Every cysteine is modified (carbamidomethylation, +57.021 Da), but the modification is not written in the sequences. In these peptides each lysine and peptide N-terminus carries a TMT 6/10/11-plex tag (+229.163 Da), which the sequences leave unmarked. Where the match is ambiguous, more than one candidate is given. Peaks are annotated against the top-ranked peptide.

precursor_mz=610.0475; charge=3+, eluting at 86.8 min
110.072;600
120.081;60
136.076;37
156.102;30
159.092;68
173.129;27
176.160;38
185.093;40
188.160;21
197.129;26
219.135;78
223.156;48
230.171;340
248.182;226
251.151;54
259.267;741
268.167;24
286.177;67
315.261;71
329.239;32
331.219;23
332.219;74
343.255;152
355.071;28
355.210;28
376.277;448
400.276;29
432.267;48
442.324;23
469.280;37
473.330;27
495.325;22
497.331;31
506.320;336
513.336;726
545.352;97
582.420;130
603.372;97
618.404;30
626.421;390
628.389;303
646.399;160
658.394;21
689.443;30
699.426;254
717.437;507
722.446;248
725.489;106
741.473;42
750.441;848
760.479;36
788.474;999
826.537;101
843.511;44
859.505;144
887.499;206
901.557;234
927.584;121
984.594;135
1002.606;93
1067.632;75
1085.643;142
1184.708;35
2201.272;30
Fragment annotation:
376.277 → y1
513.336 → y2
626.421 → y3
725.489 → y4
826.537 → y5
927.584 → y6
331.219 → b1
432.267 → b2
545.352 → b3
646.399 → b4
717.437 → b5
788.474 → b6
901.557 → b7
1002.606 → b8
495.325 → y2-H2O
628.389 → b4-H2O
699.426 → b5-H2O
984.594 → b8-H2O
1085.643 → b9-H2O
1184.708 → b10-H2O
618.404 → a4
689.443 → a5
760.479 → a6
223.156 → internal LH-CO
251.151 → internal LH
268.167 → internal LTA-H2O
286.177 → internal LTA
110.072 → imm H
230.171 → intact tag
ID: TTLTAAITTVLHK [0.99]
Mods: only the fixed ones | Protein's organism: Bacillus subtilis | Precursor neutral mass: 1827.121 Da | Order not fixed by the main ion series: none

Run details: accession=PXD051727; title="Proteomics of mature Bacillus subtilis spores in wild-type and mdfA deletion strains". The analysed material came from Bacillus subtilis PY79. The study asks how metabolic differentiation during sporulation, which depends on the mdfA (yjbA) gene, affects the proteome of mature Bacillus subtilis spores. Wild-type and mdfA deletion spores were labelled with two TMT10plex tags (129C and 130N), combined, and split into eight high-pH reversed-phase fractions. Sample details: strain: PY79; material: mature spores; extract: high pH reversed-phase peptide fraction; fraction: 7. Peptides were generated by digestion with trypsin. The instrument in this experiment was Orbitrap Fusion.